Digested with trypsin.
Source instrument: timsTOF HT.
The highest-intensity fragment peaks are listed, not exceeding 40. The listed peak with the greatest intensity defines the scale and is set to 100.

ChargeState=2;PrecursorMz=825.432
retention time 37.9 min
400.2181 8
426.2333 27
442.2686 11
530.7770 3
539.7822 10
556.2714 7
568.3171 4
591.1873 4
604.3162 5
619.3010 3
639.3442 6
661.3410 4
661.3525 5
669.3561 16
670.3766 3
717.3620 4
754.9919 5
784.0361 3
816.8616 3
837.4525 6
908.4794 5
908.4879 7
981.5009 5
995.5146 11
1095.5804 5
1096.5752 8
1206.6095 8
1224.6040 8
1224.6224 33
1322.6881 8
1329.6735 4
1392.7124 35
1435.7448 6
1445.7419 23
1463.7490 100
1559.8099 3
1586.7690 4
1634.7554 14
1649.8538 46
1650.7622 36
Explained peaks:
426.2333,y5
981.5009,y11
400.2181,b4
669.3561,b7 +PAT
837.4525,b9 +PA
908.4794,b10 +A
995.5146,b11 +S
1224.6224,b13 +TQ
661.3410,b14^2+ +P
1392.7124,b15 +A
1463.7490,b16 +A
539.7822,b12-18^2+
1206.6095,b13-18
1445.7419,b16-18
1435.7448,a16
1649.8538,precursor
556.2714,int PAASTQ
Match: KAEAPATPAASTQPAAPA
Conf.: 99%
Bonds covered: 9 of 17
Precursor neutral mass: 1648.849 Da
Residues whose order the peaks leave open: K1-A4, P5-T7, P8-A9, T12-Q13, P17-A18